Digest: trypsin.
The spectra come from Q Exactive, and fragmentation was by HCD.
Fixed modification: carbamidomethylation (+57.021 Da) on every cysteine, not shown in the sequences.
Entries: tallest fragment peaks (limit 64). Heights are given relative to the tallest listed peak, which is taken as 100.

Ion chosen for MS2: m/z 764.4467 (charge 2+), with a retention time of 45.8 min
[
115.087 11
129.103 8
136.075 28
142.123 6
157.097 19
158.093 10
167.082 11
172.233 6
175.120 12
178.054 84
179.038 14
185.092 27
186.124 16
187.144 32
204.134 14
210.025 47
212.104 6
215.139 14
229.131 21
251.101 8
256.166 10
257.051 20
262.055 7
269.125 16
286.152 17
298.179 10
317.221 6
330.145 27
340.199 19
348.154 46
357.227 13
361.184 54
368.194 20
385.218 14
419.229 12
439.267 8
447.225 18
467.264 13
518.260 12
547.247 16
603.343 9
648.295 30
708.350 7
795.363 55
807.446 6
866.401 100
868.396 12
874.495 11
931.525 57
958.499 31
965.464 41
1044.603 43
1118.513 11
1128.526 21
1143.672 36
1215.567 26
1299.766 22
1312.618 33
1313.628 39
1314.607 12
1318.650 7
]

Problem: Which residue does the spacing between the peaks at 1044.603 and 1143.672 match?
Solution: It works out to 99.069, which fits valine (V) (residue mass 99.068).

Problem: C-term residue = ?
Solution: Lysine, i.e. K.

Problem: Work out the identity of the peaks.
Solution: 204.134 is y(2); 317.221 is y(3); 603.343 is y(6); 874.495 is y(9); 931.525 is y(10); 1044.603 is y(11); 1143.672 is y(12); 1299.766 is y(14); 229.131 is b(2); 286.152 is b(3); 385.218 is b(4); 129.103 is y(1)-H2O; 186.124 is y(2)-H2O; 212.104 is b(2)-NH3; 269.125 is b(3)-NH3; 368.194 is b(4)-NH3; 467.264 is b(5)-NH3; 357.227 is a(4); 256.166 is internal GVV

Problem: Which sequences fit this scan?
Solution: AR[Deamidated]GVVIGTGLNTAIGK (good, 90%)

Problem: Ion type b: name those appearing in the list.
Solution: b2, b3 and b4.